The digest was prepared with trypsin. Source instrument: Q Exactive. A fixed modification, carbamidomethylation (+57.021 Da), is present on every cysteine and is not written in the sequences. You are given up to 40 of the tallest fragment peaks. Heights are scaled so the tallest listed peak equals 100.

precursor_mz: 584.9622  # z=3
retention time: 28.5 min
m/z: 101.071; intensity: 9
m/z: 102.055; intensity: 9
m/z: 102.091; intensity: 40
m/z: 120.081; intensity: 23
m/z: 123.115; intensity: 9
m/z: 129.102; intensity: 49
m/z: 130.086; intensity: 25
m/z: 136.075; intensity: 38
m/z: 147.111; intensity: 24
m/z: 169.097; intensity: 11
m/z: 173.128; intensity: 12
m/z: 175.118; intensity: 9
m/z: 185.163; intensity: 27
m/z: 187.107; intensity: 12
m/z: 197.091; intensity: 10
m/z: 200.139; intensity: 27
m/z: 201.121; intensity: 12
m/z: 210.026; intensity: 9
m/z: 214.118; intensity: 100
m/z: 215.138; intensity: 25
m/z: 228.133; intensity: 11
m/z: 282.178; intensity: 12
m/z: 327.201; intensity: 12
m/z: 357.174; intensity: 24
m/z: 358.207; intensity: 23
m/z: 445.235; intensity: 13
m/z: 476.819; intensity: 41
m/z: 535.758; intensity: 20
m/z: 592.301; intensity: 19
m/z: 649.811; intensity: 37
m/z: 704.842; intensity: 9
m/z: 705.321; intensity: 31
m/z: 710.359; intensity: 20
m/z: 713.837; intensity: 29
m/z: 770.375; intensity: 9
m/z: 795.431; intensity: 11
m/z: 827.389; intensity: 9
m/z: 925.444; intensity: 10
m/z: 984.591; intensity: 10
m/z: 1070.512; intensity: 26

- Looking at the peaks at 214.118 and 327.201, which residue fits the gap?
  Subtraction gives 113.083, which matches the residue mass of leucine or isoleucine (L/I) (113.084).

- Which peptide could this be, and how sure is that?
  * VNIQDLSCLHQSPNK 0.99

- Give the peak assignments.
  214.118	b2
129.102	y1-18
649.811	y11^2
705.321	y12-17^2
713.837	y12^2
200.139	internal NI-28
1070.512	y9
130.086	y1-17
147.111	y1
357.174	internal IQD
358.207	y3
710.359	y6
535.758	y9^2
592.301	y10^2
445.235	y4
201.121	internal LS
327.201	b3
173.128	internal LS-28
228.133	internal NI
197.091	b2-17
101.071	Q immonium
827.389	y14^2
770.375	y13^2
704.842	y12-18^2

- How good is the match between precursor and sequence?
  The computed m/z is 584.9614; the error is therefore +1.3 ppm.